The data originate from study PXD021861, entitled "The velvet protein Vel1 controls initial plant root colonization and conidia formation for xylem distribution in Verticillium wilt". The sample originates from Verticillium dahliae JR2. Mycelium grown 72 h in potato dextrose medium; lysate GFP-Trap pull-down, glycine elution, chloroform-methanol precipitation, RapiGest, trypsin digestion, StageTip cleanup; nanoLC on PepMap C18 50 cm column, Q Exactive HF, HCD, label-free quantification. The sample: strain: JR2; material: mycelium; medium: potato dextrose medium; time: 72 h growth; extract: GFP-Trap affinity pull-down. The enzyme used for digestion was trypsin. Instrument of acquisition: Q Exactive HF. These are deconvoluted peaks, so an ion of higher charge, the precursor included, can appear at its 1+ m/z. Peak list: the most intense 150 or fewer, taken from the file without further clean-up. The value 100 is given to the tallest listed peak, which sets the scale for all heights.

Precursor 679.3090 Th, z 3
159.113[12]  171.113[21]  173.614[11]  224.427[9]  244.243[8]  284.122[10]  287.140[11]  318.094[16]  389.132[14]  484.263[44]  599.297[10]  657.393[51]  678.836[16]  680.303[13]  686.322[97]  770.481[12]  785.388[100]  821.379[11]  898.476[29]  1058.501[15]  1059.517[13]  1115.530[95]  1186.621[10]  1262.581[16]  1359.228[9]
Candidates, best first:
#1 VSDDAATNFGC[Carbamidomethyl]IVSDAHTR 90%
Molecular formula: C83H130N26O32S
Theoretical neutral mass: 2034.9065 Da
Bonds covered: 8 of 18
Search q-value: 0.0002
Taxon: Verticillium dahliae
Observed mass: 2034.905 Da
Order not shown by the fragments: V1-N8, A16-R19
Assigned peaks: 159.11 a2, 284.12 b3-H2O, 318.09 internal SDD, 389.13 internal SDDA, 484.26 y4, 599.30 y5, 686.32 y6, 785.39 y7, 898.48 y8, 1058.50 y9, 1115.53 y10, 1262.58 y11